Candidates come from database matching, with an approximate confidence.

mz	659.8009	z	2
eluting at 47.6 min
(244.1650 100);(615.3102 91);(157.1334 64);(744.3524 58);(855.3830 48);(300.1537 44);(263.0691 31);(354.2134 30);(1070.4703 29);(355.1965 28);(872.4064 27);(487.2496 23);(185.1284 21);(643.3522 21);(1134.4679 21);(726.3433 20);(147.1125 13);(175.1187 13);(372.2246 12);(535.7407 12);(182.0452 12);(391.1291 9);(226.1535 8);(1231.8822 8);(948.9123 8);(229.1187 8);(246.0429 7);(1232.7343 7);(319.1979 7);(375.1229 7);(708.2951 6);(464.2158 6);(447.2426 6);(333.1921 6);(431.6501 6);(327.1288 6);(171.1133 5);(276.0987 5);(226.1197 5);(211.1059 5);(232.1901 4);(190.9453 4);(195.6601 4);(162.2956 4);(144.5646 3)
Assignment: ALDM(+15.99)QEGADQPK (confidence 99%)
PTMs: oxidation on M4
Formula: C53H87N15O22S
Calculated monoisotopic mass: 1317.5871 Da
Protein: 6-phosphofructo-2-kinase/fructose-2,6-bisphosphatase 2 (Pfkfb2, Q9JJH5)
Taxon: Rattus norvegicus
Order taken from the database: A1-L2, G7-A8
Annotation:
y1 +K	147.1125
y2 +P	244.1650
y3 +Q	372.2246
y4 +D	487.2496
y6 +GA	615.3102
y7 +E	744.3524
y8 +Q	872.4064
y10 +DM(+15.99)	1134.4679
b2 +AL	185.1284
b3 +D	300.1537
y2-18	226.1535
y3-18	354.2134
y3-17	355.1965
y7-18	726.3433
y8-17	855.3830
y10-64	1070.4703
a2	157.1334
int QP	226.1197
int LD	229.1187
int DM(+15.99)	263.0691
int M(+15.99)Q	276.0987
int DM(+15.99)Q	391.1291

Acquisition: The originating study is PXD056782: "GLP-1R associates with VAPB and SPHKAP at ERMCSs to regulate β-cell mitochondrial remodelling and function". The sample derives from Rattus norvegicus. Experimental condition: material: beta cell line (insulinoma cells); extract: anti-FLAG co-immunoprecipitate, on-bead tryptic digest. The digesting enzyme was trypsin. Precursors were fragmented using HCD; instrument: Q Exactive.